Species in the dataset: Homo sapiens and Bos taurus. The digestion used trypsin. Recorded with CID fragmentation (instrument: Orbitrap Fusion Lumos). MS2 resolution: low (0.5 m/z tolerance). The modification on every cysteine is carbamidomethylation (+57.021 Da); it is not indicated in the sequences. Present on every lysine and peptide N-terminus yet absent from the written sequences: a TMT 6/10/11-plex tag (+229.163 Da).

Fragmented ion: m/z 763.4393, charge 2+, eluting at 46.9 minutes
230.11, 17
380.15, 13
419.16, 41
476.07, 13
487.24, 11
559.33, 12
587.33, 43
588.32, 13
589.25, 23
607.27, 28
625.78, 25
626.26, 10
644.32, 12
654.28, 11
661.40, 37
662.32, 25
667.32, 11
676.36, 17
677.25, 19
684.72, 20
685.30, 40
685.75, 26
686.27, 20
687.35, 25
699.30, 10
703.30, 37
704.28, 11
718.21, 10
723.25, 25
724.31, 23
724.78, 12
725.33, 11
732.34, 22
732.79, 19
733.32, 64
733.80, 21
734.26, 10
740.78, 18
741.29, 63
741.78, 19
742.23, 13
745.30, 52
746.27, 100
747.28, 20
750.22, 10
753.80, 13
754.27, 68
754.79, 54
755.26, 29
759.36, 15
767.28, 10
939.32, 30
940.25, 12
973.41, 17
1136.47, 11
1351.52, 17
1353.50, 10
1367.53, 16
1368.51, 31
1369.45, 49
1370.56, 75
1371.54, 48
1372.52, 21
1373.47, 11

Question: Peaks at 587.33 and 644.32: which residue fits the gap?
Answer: For a gap of 56.99, the match is glycine (G), with residue mass 57.02.

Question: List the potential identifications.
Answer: KGDTIYNTR (very high, 98%)

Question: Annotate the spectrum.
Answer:
precursor-H2O++ 754.27
b1 587.33
y8 939.32
b5 973.41
b3 759.36
b1 13C 588.32
a1 559.33
y8 13C 940.25
b2 644.32
y6 767.28

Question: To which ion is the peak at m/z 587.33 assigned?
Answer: Ion: b1. m/z: 587.33. Corresponds to the first residue (K), charge 1+.